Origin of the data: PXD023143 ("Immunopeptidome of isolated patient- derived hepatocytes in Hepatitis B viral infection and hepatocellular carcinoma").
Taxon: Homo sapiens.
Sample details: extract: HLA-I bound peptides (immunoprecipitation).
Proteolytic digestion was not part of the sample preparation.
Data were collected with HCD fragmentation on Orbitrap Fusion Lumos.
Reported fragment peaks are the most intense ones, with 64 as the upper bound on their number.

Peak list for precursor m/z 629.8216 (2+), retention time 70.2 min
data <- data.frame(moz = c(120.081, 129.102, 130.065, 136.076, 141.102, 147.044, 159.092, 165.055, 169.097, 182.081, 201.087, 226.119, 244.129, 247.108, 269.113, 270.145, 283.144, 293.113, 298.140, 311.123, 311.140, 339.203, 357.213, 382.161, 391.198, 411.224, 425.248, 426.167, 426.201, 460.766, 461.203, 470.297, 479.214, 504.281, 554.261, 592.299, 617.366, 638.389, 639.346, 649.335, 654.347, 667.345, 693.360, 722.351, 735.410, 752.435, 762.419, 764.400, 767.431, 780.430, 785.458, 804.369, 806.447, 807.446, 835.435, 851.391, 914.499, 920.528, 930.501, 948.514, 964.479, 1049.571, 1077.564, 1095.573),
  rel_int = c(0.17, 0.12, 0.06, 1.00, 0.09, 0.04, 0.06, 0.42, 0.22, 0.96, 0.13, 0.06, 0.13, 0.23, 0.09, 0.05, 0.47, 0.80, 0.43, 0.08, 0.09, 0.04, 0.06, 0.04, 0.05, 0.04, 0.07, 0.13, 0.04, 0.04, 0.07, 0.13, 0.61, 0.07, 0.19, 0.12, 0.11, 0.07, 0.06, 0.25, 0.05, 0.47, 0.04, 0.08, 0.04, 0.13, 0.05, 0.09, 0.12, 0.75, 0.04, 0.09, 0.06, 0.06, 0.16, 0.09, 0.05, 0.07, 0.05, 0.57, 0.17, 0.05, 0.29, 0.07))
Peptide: YFDKILPAEY
Posterior probability: 99%
Also possible: none found
Theoretical neutral mass: 1257.6281 Da
Share of listed intensity explained: 77%
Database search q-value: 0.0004
Precursor neutral mass: 1257.629 Da
Explained peaks: 120.081 -> F immonium | 136.076 -> Y immonium | 141.102 -> internal PA-CO | 169.097 -> internal PA | 182.081 -> y1 | 201.087 -> internal AE | 244.129 -> internal DK | 283.144 -> a2 | 293.113 -> y2-H2O | 298.140 -> internal PAE | 311.123 -> y2 | 311.140 -> b2 | 357.213 -> internal DKI | 382.161 -> y3 | 391.198 -> internal FDK | 411.224 -> internal LPAE | 426.167 -> b3 | 461.203 -> y4-H2O | 470.297 -> internal DKIL | 479.214 -> y4 | 504.281 -> internal FDKI | 554.261 -> b4 | 592.299 -> y5 | 639.346 -> a5 | 649.335 -> b5-H2O | 667.345 -> b5 | 752.435 -> a6 | 762.419 -> b6-H2O | 780.430 -> b6 | 920.528 -> a8 | 930.501 -> b8-H2O | 948.514 -> b8 | 1049.571 -> a9 | 1077.564 -> b9 | 1095.573 -> y9